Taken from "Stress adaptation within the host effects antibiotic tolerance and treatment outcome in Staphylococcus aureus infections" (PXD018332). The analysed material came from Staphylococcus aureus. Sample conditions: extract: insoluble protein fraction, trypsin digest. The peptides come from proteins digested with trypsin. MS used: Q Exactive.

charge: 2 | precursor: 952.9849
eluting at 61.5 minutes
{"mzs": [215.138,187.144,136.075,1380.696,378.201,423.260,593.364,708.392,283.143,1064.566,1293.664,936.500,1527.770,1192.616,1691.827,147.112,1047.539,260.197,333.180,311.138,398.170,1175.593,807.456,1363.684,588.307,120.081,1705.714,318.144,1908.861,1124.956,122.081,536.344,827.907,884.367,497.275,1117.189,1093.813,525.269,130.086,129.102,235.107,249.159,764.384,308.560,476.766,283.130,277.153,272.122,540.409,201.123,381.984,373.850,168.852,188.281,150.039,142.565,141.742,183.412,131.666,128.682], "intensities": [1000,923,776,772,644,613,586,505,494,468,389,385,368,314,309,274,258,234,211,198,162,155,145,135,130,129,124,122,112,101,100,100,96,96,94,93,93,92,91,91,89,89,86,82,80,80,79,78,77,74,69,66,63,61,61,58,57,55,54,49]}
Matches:
1. TLYFSTQQEVDGIYIK, 0.99
Elemental formula: C88H133N19O28 | Calculated monoisotopic mass: 1903.9567 Da | Observed mass: 1903.955 Da
Ion assignments:
  120.08 immonium F
  129.10 y1-H2O
  130.09 y1-NH3
  136.08 immonium Y
  147.11 y1
  187.14 a2
  215.14 b2
  235.11 int FS
  249.16 int LY-CO
  260.20 y2
  272.12 int VDG
  277.15 int LY
  283.14 int YF-CO
  311.14 int YF
  378.20 b3
  398.17 int YFS
  423.26 y3
  497.28 a4
  525.27 b4
  536.34 y4
  593.36 y5
  708.39 y6
  764.38 y13(2+)
  807.46 y7
  936.50 y8
  1047.54 y9-NH3
  1064.57 y9
  1175.59 y10-NH3
  1192.62 y10
  1293.66 y11
  1380.70 y12
  1527.77 y13